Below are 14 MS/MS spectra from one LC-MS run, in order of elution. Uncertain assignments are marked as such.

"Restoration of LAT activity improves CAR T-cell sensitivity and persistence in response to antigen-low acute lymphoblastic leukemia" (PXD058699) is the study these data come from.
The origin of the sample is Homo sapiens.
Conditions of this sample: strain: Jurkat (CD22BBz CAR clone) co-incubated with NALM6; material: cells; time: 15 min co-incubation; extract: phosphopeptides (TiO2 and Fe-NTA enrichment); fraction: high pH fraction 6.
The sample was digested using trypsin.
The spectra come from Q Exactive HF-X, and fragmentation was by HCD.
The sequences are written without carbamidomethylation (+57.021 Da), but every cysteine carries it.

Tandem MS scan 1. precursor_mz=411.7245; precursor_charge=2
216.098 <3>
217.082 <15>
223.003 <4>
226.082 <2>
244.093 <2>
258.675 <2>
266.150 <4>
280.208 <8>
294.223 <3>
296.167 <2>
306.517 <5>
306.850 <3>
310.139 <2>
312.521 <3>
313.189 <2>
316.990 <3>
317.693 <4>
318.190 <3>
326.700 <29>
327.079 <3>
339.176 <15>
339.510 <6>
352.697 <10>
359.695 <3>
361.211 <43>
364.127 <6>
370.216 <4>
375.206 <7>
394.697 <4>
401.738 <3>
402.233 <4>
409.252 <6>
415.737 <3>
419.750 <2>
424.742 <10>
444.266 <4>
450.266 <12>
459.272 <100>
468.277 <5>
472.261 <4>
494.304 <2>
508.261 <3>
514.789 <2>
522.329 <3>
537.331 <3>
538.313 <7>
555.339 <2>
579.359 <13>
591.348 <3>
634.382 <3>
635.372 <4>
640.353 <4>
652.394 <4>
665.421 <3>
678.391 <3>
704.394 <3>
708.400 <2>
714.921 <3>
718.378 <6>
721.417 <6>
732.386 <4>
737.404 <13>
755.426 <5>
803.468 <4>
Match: NEGIEVR(+6) (confidence 85%); alternatively another sequence or form (confidence 15%)
Explained intensity: 9%
Fragment assignments: 216.10 a2; 226.08 b2-H2O; 244.09 b2; 280.21 y2; 409.25 y3; 522.33 y4; 579.36 y5; 708.40 y6

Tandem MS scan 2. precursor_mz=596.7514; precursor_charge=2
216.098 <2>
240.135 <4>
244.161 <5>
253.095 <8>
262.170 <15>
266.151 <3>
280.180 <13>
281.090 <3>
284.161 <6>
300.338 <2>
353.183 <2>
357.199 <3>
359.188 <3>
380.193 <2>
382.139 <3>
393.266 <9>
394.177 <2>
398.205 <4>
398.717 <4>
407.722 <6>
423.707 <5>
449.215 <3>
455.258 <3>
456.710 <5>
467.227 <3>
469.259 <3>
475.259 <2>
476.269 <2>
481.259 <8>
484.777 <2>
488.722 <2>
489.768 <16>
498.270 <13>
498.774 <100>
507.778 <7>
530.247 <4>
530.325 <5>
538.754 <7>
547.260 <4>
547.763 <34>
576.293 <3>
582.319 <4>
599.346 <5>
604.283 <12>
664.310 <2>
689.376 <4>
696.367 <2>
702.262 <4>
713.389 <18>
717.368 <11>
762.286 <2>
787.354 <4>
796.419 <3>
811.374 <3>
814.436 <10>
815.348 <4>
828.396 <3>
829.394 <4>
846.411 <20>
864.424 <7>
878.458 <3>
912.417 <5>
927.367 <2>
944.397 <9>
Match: S(ph)LTNS(ph)HLEK(+4) (confidence 99%)
Explained intensity: 37%
Fragment assignments: 253.10 a2; 262.17 y2-H2O; 280.18 y2; 281.09 b2; 284.16 b3-H3PO4; 357.20 y6-H3PO4(2+); 380.19 int(HLE); 382.14 b3; 393.27 y3; 398.21 b4-H3PO4; 407.72 y7-H3PO4(2+); 456.71 y7(2+); 530.33 y4; 547.76 precursor-H3PO4(2+); 599.35 y5-H3PO4; 702.26 b6-H3PO4; 713.39 y6-H3PO4; 811.37 y6; 814.44 y7-H3PO4; 815.35 b7-H3PO4; 912.42 y7; 944.40 b8-H3PO4

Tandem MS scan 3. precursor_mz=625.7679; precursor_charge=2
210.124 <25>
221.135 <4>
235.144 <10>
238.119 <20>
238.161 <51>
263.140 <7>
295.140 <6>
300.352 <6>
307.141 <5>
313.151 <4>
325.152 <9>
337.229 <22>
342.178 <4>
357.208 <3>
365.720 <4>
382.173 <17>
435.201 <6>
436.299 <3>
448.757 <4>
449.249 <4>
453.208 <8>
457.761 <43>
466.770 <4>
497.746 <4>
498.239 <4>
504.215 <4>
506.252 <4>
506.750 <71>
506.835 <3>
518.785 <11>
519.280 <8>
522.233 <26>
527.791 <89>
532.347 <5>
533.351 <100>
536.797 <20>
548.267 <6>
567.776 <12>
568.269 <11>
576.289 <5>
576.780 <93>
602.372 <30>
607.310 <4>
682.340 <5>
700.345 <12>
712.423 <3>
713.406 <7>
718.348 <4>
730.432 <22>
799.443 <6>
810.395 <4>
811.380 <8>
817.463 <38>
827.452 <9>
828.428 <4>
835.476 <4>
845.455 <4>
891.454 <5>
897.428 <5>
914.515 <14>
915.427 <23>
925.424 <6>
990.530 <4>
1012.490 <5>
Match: GT(ph)PSQS(ph)PVVGR(+6) (confidence 99%)
Explained intensity: 62%
Fragment assignments: 221.14 y2-NH3; 238.12 b3-H3PO4; 238.16 y2; 295.14 int(PSQ-H2O); 313.15 int(PSQ); 325.15 b4-H3PO4; 337.23 y3; 365.72 y7-H3PO4(2+); 436.30 y4; 453.21 b5-H3PO4; 457.76 y9-H3PO4(2+); 497.75 y9-H2O(2+); 498.24 y9-NH3(2+); 506.75 y9(2+); 533.35 y5; 548.27 y10-H3PO4(2+); 576.78 precursor-H3PO4(2+); 602.37 y6-H3PO4; 682.34 y6-H2O; 700.35 y6; 730.43 y7-H3PO4; 810.40 y7-H2O; 811.38 y7-NH3; 817.46 y8-H3PO4; 897.43 y8-H2O; 914.52 y9-H3PO4; 1012.49 y9

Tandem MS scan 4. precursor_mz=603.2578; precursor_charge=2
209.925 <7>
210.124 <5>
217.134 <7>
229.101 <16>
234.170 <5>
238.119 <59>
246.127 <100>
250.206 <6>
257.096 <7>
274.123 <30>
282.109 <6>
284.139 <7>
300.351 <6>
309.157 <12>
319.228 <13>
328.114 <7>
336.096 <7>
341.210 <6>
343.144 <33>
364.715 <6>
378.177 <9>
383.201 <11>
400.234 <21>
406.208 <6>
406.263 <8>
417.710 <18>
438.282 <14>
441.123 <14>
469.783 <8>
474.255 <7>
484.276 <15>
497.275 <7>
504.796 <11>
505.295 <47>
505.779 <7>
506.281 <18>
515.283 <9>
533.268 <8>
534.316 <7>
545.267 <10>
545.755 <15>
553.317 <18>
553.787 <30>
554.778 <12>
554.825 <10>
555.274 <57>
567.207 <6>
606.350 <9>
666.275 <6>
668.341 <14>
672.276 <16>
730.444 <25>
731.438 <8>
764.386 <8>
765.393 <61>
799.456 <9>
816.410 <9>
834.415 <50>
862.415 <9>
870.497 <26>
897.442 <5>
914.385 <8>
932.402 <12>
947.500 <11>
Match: CLS(ph)PDDSTVK(+4) (confidence 99%)
Explained intensity: 40%
Fragment assignments: 246.13 a2; 250.21 y2; 274.12 b2; 328.11 int(PDD); 343.14 b3-H3PO4; 383.20 y7(2+); 417.71 y8-H3PO4(2+); 438.28 y4; 441.12 b3; 474.26 y9-H3PO4(2+); 553.32 y5; 668.34 y6; 765.39 y7; 834.42 y8-H3PO4; 914.39 y8-H2O; 932.40 y8; 947.50 y9-H3PO4

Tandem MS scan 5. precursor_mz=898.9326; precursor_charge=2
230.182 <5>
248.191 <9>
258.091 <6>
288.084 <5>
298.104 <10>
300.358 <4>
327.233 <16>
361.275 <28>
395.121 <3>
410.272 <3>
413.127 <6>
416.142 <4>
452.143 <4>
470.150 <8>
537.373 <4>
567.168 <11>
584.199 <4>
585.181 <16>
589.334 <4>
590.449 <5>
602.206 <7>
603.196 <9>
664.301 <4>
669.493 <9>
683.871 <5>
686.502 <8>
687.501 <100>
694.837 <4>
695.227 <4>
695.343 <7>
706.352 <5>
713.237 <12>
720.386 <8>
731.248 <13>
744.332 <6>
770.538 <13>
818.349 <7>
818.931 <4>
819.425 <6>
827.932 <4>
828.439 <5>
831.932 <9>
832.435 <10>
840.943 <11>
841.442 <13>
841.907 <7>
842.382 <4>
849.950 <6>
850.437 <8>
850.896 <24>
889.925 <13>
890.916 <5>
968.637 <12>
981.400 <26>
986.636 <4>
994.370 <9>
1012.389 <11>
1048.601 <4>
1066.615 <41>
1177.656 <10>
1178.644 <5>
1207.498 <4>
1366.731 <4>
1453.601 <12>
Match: EGEDGDQPTT(ph)PPK(+4)PLK(+4) (confidence 90%)
Explained intensity: 57%
Fragment assignments: 230.18 int(PK(+4)); 288.08 int(DGD); 298.10 b3-H2O; 327.23 int(PPK(+4)); 361.28 y3; 413.13 b4-H2O; 416.14 int(DGDQ); 470.15 b5-H2O; 537.37 int(PPK(+4)PL); 585.18 b6-H2O; 589.33 y10-NH3(2+); 590.45 y5; 603.20 b6; 683.87 y12(2+); 687.50 y6; 706.35 int(PTT(ph)PPK(+4)); 713.24 b7-H2O; 731.25 b7; 770.54 y7-H3PO4; 849.95 precursor-H3PO4(2+); 889.93 precursor-H2O(2+); 968.64 y9-H3PO4; 1012.39 b10-H3PO4; 1048.60 y9-H2O; 1066.62 y9; 1177.66 y10-NH3; 1366.73 y12

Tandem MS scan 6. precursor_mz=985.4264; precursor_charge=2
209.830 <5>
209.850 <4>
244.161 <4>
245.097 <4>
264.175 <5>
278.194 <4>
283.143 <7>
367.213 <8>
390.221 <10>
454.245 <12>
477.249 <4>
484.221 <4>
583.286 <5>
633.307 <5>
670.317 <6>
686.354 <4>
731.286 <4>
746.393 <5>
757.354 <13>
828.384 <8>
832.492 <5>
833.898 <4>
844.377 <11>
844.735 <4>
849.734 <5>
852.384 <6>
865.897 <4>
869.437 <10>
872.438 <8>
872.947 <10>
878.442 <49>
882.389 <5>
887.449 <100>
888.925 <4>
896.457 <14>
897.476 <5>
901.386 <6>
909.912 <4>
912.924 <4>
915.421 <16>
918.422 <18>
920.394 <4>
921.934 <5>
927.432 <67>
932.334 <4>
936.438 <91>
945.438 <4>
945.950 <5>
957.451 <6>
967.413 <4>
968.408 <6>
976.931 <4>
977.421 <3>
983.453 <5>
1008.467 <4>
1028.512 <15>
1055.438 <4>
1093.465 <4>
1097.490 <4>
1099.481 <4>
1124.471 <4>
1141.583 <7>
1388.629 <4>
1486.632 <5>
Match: R(+6)TGS(ph)SSS(ph)ILSASSESSEK(+4) (confidence 30%); alternatively R(+6)TGS(ph)SS(ph)SILSASSESSEK(+4) (confidence 25%); alternatively R(+6)TGSS(ph)SS(ph)ILSASSESSEK(+4) (confidence 15%); alternatively R(+6)TGSS(ph)S(ph)SILSASSESSEK(+4) (confidence 10%); alternatively another sequence or form (confidence 20%)
Fragment assignments for the first candidate: 264.18 b2; 367.21 y3; 390.22 b4-H3PO4; 454.25 y4; 477.25 b5-H3PO4; 583.29 y5; 670.32 y6; 731.29 b7-H3PO4; 757.35 y7; 828.38 y8; 844.38 b8-H3PO4; 915.42 y9; 936.44 precursor-H3PO4(2+); 957.45 b9-H3PO4; 1028.51 y10; 1055.44 b9; 1141.58 y11

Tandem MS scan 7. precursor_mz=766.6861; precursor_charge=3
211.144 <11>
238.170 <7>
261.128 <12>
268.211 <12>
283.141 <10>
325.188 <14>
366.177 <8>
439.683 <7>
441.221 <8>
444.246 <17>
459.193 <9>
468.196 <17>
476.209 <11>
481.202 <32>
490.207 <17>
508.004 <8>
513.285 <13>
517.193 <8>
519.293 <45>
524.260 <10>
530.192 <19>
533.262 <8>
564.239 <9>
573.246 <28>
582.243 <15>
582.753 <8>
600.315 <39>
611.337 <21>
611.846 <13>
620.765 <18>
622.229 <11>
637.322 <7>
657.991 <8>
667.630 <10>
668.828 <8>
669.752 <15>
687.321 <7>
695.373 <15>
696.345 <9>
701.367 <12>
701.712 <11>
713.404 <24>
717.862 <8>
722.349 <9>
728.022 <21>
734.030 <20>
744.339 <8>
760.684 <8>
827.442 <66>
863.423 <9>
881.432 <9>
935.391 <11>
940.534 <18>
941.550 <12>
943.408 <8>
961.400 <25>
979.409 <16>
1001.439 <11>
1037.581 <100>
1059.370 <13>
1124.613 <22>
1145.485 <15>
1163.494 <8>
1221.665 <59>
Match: LDHS(ph)R(+6)S(ph)NTPSPLNLSSTSSK(+4) (confidence 90%)
Explained intensity: 55%
Fragment assignments: 211.14 int(PL); 238.17 y2; 325.19 int(PLN); 366.18 b3; 439.68 b7-H3PO4(2+); 490.21 b8-H3PO4(2+); 513.29 y5; 519.29 y10(2+); 530.19 b8-H2O(2+); 600.32 y6; 611.34 y12(2+); 622.23 b10-H2O(2+); 687.32 b12-H3PO4(2+); 713.40 y7; 734.03 precursor-H3PO4(3+); 744.34 b13-H3PO4(2+); 760.68 precursor-H2O(3+); 827.44 y8; 940.53 y9; 979.41 b8-H3PO4; 1037.58 y10; 1059.37 b8-H2O; 1124.61 y11; 1163.49 b10-H3PO4; 1221.67 y12

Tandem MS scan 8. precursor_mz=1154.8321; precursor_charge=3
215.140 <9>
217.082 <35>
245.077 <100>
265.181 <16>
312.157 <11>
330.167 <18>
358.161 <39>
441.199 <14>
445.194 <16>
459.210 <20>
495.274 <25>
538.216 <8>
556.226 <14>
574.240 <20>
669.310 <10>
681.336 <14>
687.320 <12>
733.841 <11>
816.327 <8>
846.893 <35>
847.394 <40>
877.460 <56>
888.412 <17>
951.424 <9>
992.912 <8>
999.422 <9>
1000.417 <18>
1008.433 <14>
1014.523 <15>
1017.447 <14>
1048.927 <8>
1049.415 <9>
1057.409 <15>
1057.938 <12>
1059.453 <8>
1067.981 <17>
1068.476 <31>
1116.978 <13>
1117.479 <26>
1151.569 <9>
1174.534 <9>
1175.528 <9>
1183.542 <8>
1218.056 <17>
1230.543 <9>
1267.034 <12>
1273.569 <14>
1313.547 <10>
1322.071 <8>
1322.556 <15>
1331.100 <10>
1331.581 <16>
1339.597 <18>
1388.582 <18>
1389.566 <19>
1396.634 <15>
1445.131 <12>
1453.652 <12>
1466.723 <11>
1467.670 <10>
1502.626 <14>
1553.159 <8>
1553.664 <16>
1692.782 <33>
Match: DELTDLDQSNVTEET(ph)PEGEEHHPVADTENK(+4) (confidence 95%)
Explained intensity: 82%
Fragment assignments: 215.14 int(LT); 217.08 a2; 245.08 b2; 265.18 y2; 330.17 a3; 358.16 b3; 441.20 b4-H2O; 445.19 int(TDLD); 459.21 b4; 495.27 y4; 556.23 b5-H2O; 574.24 b5; 669.31 b6-H2O; 681.34 y6; 687.32 b6; 733.84 y13(2+); 846.89 y15(2+); 847.39 y15(2+) iso1; 877.46 y8; 888.41 y16-H3PO4(2+); 992.91 y17-H2O(2+); 999.42 b9-H2O; 1000.42 b9-NH3; 1014.52 y9; 1017.45 b9; 1057.94 y18-NH3(2+); 1067.98 y19-H3PO4(2+); 1068.48 y19-H3PO4(2+) iso1; 1116.98 y19(2+); 1117.48 y19(2+) iso1; 1151.57 y10; 1174.53 y21-H3PO4(2+); 1218.06 y22-H3PO4(2+); 1230.54 b11; 1267.03 y22(2+); 1322.07 y23-H2O(2+); 1322.56 y23-NH3(2+); 1331.58 b12; 1339.60 y24-H3PO4(2+); 1388.58 y24(2+); 1445.13 y25(2+); 1453.65 y26-H3PO4(2+); 1502.63 y26(2+); 1553.16 y27(2+); 1553.66 y27(2+) iso1; 1692.78 y15

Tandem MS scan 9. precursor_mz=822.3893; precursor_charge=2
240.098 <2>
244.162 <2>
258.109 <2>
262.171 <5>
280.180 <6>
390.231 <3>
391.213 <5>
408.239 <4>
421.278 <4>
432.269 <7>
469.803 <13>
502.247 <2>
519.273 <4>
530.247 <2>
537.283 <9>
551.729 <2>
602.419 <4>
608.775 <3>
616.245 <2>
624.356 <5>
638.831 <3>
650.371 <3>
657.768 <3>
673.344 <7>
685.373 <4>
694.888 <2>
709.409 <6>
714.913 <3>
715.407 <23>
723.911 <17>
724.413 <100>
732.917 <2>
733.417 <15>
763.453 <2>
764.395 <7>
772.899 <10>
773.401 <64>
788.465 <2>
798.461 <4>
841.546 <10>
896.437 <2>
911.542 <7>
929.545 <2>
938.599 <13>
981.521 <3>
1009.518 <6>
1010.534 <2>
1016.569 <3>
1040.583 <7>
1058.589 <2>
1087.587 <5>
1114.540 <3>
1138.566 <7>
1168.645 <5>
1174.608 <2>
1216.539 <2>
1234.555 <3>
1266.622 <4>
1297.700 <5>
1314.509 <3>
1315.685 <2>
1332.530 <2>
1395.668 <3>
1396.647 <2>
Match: SLS(ph)R(+6)PSS(ph)LIEQEK(+4) (confidence 55%); alternatively SLS(ph)R(+6)PS(ph)SLIEQEK(+4) (confidence 35%); alternatively S(ph)LSR(+6)PSS(ph)LIEQEK(+4) (confidence 5%)
Fragment assignments for the first candidate: 262.17 y2-H2O; 280.18 y2; 390.23 y3-H2O; 391.21 y3-NH3; 408.24 y3; 432.27 b4-H3PO4; 502.25 a4; 519.27 y4-H2O; 530.25 b4; 537.28 y4; 638.83 y10(2+); 650.37 y5; 673.34 y11-H3PO4(2+); 763.45 y6; 773.40 precursor-H3PO4(2+); 896.44 b8-H3PO4; 1009.52 b9-H3PO4; 1016.57 y9-H3PO4; 1114.54 y9; 1138.57 b10-H3PO4; 1266.62 b11-H3PO4; 1395.67 b12-H3PO4

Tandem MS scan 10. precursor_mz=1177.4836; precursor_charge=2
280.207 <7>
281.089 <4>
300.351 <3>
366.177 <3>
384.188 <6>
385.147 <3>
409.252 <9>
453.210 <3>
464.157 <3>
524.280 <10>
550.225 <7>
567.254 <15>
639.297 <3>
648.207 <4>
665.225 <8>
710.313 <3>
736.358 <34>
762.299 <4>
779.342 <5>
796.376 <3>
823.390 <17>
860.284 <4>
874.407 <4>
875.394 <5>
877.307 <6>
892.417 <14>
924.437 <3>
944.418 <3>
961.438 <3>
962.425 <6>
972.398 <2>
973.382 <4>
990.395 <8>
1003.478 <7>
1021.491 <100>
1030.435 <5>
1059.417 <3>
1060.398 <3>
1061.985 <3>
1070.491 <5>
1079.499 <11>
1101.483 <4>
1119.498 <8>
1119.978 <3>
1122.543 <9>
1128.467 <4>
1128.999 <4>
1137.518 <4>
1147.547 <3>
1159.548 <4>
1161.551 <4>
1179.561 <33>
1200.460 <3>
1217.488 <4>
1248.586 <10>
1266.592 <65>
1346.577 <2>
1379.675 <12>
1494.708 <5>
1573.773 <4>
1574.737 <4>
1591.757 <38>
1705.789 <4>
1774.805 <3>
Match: S(ph)LSNS(ph)NPDISGTPTSPDDEVR(+6) (confidence 80%); alternatively S(ph)LS(ph)NSNPDISGTPTSPDDEVR(+6) (confidence 10%); alternatively SLS(ph)NS(ph)NPDISGTPTSPDDEVR(+6) (confidence 10%)
Fragment assignments for the first candidate: 280.21 y2; 281.09 b2; 384.19 b4-H3PO4; 409.25 y3; 464.16 b4-H2O; 524.28 y4; 639.30 y5; 665.23 b6-H3PO4; 736.36 y6; 796.38 y15(2+); 823.39 y7; 877.31 b8-H3PO4; 924.44 y8; 990.40 b9-H3PO4; 1003.48 y9-H2O; 1021.49 y9; 1122.54 y10; 1161.55 y11-H2O; 1179.56 y11; 1248.59 y12-H2O; 1266.59 y12; 1379.68 y13; 1494.71 y14; 1574.74 y15-NH3; 1591.76 y15; 1705.79 y16; 1774.81 y17-H3PO4

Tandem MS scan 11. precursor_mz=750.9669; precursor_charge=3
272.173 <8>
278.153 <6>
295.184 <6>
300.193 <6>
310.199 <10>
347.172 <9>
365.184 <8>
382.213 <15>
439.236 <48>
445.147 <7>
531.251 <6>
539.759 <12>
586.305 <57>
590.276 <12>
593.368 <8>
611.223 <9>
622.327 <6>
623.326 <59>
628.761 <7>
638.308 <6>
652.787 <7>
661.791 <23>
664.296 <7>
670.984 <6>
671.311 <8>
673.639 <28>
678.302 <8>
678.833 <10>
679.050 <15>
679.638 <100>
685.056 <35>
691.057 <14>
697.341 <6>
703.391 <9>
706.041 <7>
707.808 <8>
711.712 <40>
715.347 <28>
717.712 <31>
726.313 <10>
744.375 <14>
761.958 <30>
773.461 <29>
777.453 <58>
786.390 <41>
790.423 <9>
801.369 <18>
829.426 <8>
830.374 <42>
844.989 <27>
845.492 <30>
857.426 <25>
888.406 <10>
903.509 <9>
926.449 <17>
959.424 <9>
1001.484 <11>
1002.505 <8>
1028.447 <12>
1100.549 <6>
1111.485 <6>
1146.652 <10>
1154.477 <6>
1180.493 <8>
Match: R(+6)FPTDYAS(ph)TS(ph)EDEFGSNR(+6) (confidence 70%); alternatively R(+6)FPTDYAST(ph)S(ph)EDEFGSNR(+6) (confidence 15%); alternatively R(+6)FPTDYAS(ph)T(ph)SEDEFGSNR(+6) (confidence 10%)
Fragment assignments for the first candidate: 278.15 y2-NH3; 295.18 y2; 310.20 b2; 382.21 y3; 439.24 y4; 586.31 y5; 623.33 b5; 697.34 y6-H2O; 715.35 y6; 786.39 b6; 829.43 a7; 830.37 y7; 857.43 b7; 926.45 b8-H3PO4; 959.42 y8; 1028.45 y9-H3PO4

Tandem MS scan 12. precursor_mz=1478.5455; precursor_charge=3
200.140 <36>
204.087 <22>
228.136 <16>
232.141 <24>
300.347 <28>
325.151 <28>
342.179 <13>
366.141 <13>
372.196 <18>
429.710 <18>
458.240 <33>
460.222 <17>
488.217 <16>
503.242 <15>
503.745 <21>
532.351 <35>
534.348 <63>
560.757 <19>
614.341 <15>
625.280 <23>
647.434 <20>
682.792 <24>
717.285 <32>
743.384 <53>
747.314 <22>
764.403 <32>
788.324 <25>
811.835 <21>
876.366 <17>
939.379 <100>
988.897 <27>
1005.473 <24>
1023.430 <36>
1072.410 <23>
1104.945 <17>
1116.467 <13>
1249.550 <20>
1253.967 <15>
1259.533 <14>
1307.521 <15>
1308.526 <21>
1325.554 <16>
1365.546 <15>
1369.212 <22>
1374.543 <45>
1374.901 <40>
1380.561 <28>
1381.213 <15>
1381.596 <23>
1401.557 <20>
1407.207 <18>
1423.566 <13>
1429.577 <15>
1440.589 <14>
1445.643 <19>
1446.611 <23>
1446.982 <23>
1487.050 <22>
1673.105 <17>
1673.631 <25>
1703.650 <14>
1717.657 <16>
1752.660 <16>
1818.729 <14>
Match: QVNYNDAAQEDQDNQS(ph)EYS(ph)VGS(ph)EEEDEDFDERPEGR (confidence 75%); alternatively QVNYNDAAQEDQDNQSEY(ph)S(ph)VGS(ph)EEEDEDFDERPEGR (confidence 5%); alternatively another sequence or form (confidence 20%)
Fragment assignments for the first candidate: 200.14 a2; 228.14 b2; 232.14 y2; 325.15 b3-NH3; 342.18 b3; 372.20 y6(2+); 429.71 y7(2+); 458.24 y4; 488.22 b4-NH3; 503.24 y8(2+); 560.76 y9(2+); 614.34 y5; 625.28 y10(2+); 682.79 y11(2+); 717.29 b6-NH3; 743.38 y6; 747.31 y12(2+); 788.32 b7-NH3; 811.84 y13(2+); 876.37 y14(2+); 939.38 y16-H3PO4(2+); 1005.47 y8; 1072.41 y18-H3PO4(2+); 1116.47 b10-NH3; 1249.55 y10

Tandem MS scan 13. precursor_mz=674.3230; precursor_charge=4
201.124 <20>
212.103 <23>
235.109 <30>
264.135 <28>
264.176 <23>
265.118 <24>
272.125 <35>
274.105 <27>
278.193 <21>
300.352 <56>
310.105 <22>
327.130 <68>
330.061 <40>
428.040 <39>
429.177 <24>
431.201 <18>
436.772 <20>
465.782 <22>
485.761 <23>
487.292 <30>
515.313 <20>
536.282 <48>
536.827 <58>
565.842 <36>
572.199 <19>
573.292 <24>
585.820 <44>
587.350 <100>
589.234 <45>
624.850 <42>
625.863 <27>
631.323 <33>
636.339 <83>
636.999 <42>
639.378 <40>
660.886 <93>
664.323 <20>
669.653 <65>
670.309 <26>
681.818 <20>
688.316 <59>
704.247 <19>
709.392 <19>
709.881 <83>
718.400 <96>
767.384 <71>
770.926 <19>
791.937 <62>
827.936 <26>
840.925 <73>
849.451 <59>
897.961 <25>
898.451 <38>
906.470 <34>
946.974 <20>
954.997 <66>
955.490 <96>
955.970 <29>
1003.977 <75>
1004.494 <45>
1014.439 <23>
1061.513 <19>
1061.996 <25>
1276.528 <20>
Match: VGDTSLDPNDFDFTVTGR(+6)GS(ph)PSR(+6)R(+6) (confidence 95%)
Explained intensity: 62%
Fragment assignments: 201.12 int(SL); 212.10 int(PN); 264.18 y4(2+); 272.13 b3; 274.11 int(GDT); 327.13 int(DPN); 436.77 y8-H3PO4(2+); 485.76 y8(2+); 487.29 y9-H3PO4(2+); 536.28 y9(2+); 536.83 y10-H3PO4(2+); 573.29 b6; 585.82 y10(2+); 587.35 y11-H3PO4(2+); 636.34 y11(2+); 660.89 y12-H3PO4(2+); 669.65 y17(3+); 670.31 b7-H2O; 688.32 b7; 709.88 y12(2+); 718.40 y13-H3PO4(2+); 767.38 y13(2+); 791.94 y14-H3PO4(2+); 840.93 y14(2+); 849.45 y15-H3PO4(2+); 898.45 y15(2+); 906.47 y16-H3PO4(2+); 955.00 y17-H3PO4(2+); 1003.98 y17(2+); 1014.44 b10; 1061.51 y18(2+); 1276.53 b12

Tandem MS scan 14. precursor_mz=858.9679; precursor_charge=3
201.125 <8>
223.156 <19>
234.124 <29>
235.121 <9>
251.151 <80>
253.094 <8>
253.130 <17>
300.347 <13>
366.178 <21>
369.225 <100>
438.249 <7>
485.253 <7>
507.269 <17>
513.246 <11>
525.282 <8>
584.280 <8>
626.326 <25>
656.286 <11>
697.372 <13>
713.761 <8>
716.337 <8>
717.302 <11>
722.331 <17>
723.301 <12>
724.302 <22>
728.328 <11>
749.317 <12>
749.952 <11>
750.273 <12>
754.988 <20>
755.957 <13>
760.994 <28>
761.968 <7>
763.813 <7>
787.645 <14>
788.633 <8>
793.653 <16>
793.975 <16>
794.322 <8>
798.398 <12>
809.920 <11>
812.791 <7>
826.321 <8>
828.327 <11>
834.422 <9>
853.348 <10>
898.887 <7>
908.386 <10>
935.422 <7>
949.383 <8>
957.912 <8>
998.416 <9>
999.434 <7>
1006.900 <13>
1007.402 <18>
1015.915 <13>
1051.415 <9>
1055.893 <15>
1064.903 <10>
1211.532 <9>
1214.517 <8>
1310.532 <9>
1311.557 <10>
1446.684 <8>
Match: LHDFLAHS(ph)S(ph)EES(ph)EETSS(ph)PPR (confidence 95%)
Explained intensity: 40%
Fragment assignments: 223.16 a2; 251.15 b2; 366.18 b3; 369.23 y3; 438.25 y4-H3PO4; 485.25 a4; 513.25 b4; 525.28 y5-H3PO4; 626.33 b5; 697.37 b6; 713.76 b11(2+); 724.30 y6; 812.79 b13-H3PO4(2+); 826.32 precursor-H3PO4(3+); 834.42 b7; 853.35 y7; 1051.42 y9-H3PO4